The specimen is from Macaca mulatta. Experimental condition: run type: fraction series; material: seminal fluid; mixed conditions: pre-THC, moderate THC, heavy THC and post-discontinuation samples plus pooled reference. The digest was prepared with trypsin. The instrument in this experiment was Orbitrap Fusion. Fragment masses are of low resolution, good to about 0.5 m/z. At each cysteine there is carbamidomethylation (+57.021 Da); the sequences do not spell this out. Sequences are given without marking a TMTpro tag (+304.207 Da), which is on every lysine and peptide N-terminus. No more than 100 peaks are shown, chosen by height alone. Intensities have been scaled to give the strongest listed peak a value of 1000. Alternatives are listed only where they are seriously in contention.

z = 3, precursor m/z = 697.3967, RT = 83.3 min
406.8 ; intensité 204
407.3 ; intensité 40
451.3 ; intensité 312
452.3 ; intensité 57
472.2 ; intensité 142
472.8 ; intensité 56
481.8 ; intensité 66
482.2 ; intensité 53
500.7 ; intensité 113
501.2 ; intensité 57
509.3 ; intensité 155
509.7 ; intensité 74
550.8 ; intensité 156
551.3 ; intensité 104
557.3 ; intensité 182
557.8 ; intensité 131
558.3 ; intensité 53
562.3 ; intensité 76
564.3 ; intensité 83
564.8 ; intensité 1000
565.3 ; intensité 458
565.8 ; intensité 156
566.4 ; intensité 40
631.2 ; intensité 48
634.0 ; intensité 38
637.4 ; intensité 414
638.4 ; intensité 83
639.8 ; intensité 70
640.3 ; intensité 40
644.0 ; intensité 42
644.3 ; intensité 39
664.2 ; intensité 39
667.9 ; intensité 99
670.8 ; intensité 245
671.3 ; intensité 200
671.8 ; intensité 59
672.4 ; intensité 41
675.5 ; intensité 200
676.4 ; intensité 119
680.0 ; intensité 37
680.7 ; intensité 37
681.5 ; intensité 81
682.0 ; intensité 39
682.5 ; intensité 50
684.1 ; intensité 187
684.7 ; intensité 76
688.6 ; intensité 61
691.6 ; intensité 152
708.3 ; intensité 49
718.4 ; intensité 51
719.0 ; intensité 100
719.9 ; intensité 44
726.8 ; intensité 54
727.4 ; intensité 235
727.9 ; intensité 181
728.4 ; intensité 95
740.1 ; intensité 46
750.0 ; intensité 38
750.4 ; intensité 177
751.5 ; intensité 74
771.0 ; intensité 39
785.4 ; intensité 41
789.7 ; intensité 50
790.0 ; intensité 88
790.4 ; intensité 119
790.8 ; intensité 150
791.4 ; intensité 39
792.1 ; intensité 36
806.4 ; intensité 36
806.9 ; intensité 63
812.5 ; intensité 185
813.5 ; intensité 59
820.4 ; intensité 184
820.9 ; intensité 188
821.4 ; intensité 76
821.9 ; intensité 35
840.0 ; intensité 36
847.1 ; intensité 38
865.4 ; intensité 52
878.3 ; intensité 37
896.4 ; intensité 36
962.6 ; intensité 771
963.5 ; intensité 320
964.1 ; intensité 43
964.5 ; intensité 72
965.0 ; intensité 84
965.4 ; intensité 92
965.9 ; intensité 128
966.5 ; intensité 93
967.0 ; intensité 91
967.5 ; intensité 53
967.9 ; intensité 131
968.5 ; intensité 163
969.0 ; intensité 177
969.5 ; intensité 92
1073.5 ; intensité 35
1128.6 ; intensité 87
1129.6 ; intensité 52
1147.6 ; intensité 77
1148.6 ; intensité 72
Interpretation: SGLLHMGQPDLWK
How sure: 0.99
Alternatives: nothing close
Modified residues: only the fixed ones; Intensity explained: 46%; Precursor neutral mass: 2089.168 Da; Termini: one end was not made by the enzyme
Explained peaks:
564.8 b8^2
962.6 y5
637.4 y2
963.5 y5+i
451.3 y1
670.8 b10^2
727.4 b11^2
406.8 b5^2
675.5 b4
812.5 b5
820.4 b12^2
750.4 y3
691.6 parent-18^3
472.2 b6^2
500.7 b7^2
1128.6 b8
638.4 y2+i
1147.6 y7
562.3 b3
751.5 y3+i
639.8 y8^2
813.5 b5+i
452.3 y1+i
865.4 y4
1129.6 b8+i
708.3 y9^2